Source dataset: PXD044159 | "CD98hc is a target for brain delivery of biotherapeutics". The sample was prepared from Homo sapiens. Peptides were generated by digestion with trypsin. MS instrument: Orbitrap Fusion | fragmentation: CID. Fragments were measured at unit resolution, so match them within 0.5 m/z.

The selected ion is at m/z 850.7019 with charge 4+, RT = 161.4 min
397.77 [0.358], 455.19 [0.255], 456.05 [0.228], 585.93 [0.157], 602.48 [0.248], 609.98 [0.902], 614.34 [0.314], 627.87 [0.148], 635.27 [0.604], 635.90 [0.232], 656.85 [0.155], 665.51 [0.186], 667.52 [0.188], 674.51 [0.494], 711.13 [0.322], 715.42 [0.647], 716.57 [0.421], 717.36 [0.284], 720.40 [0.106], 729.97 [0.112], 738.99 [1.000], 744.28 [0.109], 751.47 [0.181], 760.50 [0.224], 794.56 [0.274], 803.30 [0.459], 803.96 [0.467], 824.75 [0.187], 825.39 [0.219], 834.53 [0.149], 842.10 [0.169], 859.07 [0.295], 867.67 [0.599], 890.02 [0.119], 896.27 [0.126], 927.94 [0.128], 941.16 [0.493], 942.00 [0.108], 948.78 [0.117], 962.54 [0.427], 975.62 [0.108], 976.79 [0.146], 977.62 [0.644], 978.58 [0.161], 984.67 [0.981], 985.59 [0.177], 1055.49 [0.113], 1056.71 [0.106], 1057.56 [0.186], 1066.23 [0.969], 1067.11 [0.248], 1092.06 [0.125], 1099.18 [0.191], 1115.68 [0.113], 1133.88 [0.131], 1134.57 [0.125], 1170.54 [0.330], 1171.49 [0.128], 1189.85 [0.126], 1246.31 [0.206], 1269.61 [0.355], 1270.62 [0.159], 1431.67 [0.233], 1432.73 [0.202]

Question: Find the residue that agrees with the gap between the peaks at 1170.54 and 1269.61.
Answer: Difference 99.07, in line with valine (V) (residue mass 99.07).

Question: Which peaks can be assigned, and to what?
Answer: 794.56 y_5, 397.77 y_5(2+), 609.98 y_9(2+), 674.51 y_10(2+) +E, 738.99 y_11(2+) +E, 803.30 y_12(2+) +E, 867.67 y_13(2+) +Q, 941.16 y_14(2+) +F, 627.87 y_14(3+), 984.67 y_15(2+) +S, 656.85 y_15(3+), 1066.23 y_16(2+) +Y, 711.13 y_16(3+), 1115.68 y_17(2+) +V, 744.28 y_17(3+), 614.34 b_4, 715.42 b_5 +T, 1055.49 b_9, 1170.54 b_10 +D, 585.93 b_10(2+), 1269.61 b_11 +V, 760.50 b_13(2+) +YS, 962.54 b_16(2+) +FQE, 1189.85 b_20(2+), 1246.31 b_21(2+) +L, 975.62 y_15-H2O(2+), 751.47 b_13-H2O(2+), 1171.49 b_10 isotope, 1270.62 b_11 isotope

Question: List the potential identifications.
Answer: {"[+229.1629]-LGTITPDGADVYSFQEEEPVLDPHLAK[+229.1629]": "confident, 99%"}

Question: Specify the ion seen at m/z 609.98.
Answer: Assignment for m/z 609.98: y_9(2+), i.e. the last 9 residues (PVLDPHLAK), charge 2+.

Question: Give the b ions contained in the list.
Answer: b4, b5, b9, b10, b11, b13, b16, b20 and b21.

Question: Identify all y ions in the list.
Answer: y5, y9, y10, y11, y12, y13, y14, y15, y16 and y17.

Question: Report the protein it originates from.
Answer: Ubiquitin carboxyl-terminal hydrolase 13 (USP13, Q92995), residues 260 to 286.